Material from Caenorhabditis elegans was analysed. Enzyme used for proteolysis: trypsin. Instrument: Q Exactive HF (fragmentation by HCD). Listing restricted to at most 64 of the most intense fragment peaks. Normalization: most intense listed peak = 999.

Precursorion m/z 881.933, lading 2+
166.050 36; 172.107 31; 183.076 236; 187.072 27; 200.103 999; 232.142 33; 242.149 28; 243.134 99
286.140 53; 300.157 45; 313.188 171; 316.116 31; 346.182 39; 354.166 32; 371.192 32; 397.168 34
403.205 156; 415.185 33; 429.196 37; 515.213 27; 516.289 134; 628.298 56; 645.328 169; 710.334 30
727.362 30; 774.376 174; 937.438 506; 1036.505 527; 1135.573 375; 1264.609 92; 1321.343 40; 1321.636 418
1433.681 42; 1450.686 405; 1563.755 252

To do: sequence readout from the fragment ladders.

At charge 2+, a precursor m/z of 881.933 gives a neutral mass of 1761.851 Da.

Here is the y series, read from the C-terminus and starting from water plus a proton (19.018):
y2 232.142: +213.124 = a gap that could be G + R, or N + V
y3 346.182: +114.040 = N
y4 403.205: +57.023 = G
y5 516.289: +113.084 = L/I
y6 645.328: +129.039 = E
y7 774.376: +129.048 = E
y8 937.438: +163.062 = Y
y9 1036.505: +99.067 = V
y10 1135.573: +99.068 = V
y11 1264.609: +129.036 = E
y12 1321.636: +57.027 = G
y13 1450.686: +129.050 = E
y14 1563.755: +113.069 = L/I
Gap between the last y ion and the whole peptide (MH+): 199.10 = a gap that could be A + Q

b ladder, read from the N-terminal end, beginning with a proton (1.007):
b2 200.103: +199.096 = a gap that could be A + Q
b3 313.188: +113.085 = L/I
b ion 628.298: +315.110 = a gap that could be E + W
b ion 727.362: +99.064 = V

Combined: <199.096>LEGEVVYEELGN<213.124>. These steps give only the mass of each gap. L is written for L/I.

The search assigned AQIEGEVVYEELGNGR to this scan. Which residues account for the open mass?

199.096: AQ, 199.096 by calculation
213.124: GR, 213.123 by calculation
The whole peptide comes to 1761.853 Da, against 1761.851 measured.

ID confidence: 0.99
Ion assignments: b2 = 200.103; y9 = 1036.505; y8 = 937.438; y12 = 1321.636; y13 = 1450.686; y10 = 1135.573; y14 = 1563.755; b2-NH3 = 183.076; y7 = 774.376; b3 = 313.188; y6 = 645.328; y4 = 403.205; y5 = 516.289; internal IE = 243.134; y11 = 1264.609; b6 = 628.298; internal GEV = 286.140; internal IEG = 300.157; y3 = 346.182; internal IEGE = 429.196; y2 = 232.142; internal EGEV = 415.185; internal QIE = 371.192; a2 = 172.107; internal EGE = 316.116; b7 = 727.362; b7-NH3 = 710.334; internal QI = 242.149; internal EG = 187.072